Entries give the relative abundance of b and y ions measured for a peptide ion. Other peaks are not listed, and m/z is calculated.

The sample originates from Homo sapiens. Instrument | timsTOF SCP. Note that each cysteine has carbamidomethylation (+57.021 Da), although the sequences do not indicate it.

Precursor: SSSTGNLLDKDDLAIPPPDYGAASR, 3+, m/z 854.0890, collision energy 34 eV
467.22 100 y9^2
515.75 90 y10^2
647.30 54 b7
673.83 94 b13^2
709.34 86 b14^2
760.38 56 b8
765.89 64 b15^2
814.41 66 b16^2
836.39 51 y8
933.44 62 y9
1030.50 55 y10

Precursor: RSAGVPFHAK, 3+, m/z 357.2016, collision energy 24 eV
300.17 39 y5^2
315.18 22 b3
355.21 71 y3
372.20 100 b4
471.27 37 b5
502.28 60 y4
599.33 34 y5
715.39 31 b7

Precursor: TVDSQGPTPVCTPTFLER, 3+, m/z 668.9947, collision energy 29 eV
304.16 52 y2
316.15 52 b3
381.71 100 y6^2
403.18 63 b4
417.25 34 y3
432.23 81 y7^2
512.25 40 y8^2
531.24 42 b5
564.31 55 y4
588.26 44 b6
610.31 98 y10^2
665.36 58 y5
709.36 43 y12^2
737.87 73 y13^2
762.41 87 y6
786.36 21 b8
863.46 55 y7
902.93 36 y16^2
982.48 30 b10
1023.49 39 y8
1122.56 58 y9
1142.51 46 b11
1219.61 47 y10

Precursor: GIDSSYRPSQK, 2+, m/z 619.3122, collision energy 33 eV
459.26 100 y4
778.42 55 y6
779.37 8 b7
865.45 76 y7
952.48 69 y8
963.45 75 b9
1067.51 35 y9
1091.51 69 b10

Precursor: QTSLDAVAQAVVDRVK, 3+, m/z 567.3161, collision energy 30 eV
358.23 83 y6^2
393.75 78 y7^2
493.29 100 y9^2
616.29 44 b6
616.38 62 y5
692.40 79 y13^2
735.92 47 y14^2
786.48 40 y7

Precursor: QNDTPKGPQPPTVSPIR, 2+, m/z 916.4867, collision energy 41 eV
459.18 96 b4
571.36 96 y5
866.51 100 y8
1091.62 94 y10
1148.64 61 y11
1373.79 61 y13